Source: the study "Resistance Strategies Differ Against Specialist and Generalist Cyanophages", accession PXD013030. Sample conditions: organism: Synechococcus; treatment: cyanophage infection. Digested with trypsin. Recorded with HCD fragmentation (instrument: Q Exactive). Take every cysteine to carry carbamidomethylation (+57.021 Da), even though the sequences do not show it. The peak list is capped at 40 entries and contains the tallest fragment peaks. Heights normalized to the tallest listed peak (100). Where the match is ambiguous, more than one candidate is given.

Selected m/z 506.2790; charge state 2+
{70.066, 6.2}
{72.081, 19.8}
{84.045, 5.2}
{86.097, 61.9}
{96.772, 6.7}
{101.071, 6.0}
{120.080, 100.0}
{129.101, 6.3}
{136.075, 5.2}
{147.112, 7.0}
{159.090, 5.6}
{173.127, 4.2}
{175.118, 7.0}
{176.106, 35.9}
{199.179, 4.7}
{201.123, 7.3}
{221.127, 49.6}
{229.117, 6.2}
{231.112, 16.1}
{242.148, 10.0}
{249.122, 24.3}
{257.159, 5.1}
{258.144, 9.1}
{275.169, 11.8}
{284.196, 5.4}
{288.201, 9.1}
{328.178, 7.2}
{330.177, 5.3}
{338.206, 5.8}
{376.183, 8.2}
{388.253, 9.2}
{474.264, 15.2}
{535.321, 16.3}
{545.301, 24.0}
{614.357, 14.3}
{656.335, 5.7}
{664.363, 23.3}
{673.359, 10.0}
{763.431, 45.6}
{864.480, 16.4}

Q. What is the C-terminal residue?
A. K = lysine.

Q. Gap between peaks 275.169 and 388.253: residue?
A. Difference 113.084, in line with leucine or isoleucine (L/I) (residue mass 113.084).

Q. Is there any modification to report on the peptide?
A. Modifications to report: none.

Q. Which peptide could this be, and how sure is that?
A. FTVEFLQK
Confidence: 0.99

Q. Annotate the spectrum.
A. 72.081 [imm(V)], 84.045 [imm(E-H2O)], 86.097 [imm(L/I)], 101.071 [imm(Q)], 120.080 [imm(F)], 129.101 [y1-H2O], 147.112 [y1], 173.127 [int TV-CO], 201.123 [int TV], 221.127 [a2], 229.117 [int VE], 231.112 [b2-H2O], 242.148 [int LQ], 249.122 [b2], 257.159 [y2-H2O], 258.144 [y2-NH3], 275.169 [y2], 330.177 [b3-H2O], 376.183 [int VEF], 388.253 [y3], 535.321 [y4], 664.363 [y5], 763.431 [y6], 864.480 [y7]

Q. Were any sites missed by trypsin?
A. Zero missed sites.

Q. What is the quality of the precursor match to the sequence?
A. That is an error of -0.2 ppm, since the calculated m/z is 506.2791.